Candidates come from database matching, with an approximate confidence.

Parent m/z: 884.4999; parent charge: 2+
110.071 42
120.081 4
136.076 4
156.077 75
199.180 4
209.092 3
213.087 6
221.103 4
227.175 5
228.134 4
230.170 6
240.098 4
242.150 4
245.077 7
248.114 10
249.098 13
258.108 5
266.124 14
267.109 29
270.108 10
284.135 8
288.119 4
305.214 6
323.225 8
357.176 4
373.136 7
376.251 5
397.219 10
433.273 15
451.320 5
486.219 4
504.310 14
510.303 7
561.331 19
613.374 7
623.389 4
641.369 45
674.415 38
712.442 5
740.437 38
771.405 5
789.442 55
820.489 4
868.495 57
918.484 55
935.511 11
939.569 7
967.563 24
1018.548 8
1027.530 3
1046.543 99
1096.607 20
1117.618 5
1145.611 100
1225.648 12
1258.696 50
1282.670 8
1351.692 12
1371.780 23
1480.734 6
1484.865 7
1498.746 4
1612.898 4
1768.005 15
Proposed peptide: (+304.21)-QQLDEQVLLLQH
Confidence: very high
Modified residues: a TMTpro tag on the N-terminus
Calculated monoisotopic mass: 1766.9851 Da
Precursor error: +0.1 ppm
Measured neutral mass: 1766.985 Da
Cleavage: one end was not made by the enzyme
Residues the ladder does not order: none
Identified fragments: 1145.611 is b7, 1046.543 is b6, 156.077 is y1, 918.484 is b5, 789.442 is b4, 1258.696 is b8, 110.071 is imm(H), 674.415 is b3, 267.109 is y2-17, 1371.780 is b9, 561.331 is b2, 433.273 is b1, 266.124 is y2-18, 397.219 is y3, 284.135 is y2, 1018.548 is a6, 510.303 is y4, 245.077 is int DE, 1484.865 is b10, 373.136 is int DEQ, 305.214 is tag ion, 1117.618 is a7, 227.175 is int LL, 258.108 is int EQ, 357.176 is int QLD, 228.134 is int QV, 199.180 is int LL-28, 623.389 is y5, 242.150 is int QL, 240.098 is int EQ-18, 486.219 is int QLDE

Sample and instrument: Material from Rattus norvegicus was analysed. Protein digestion was performed with trypsin. Instrument used: Q Exactive HF.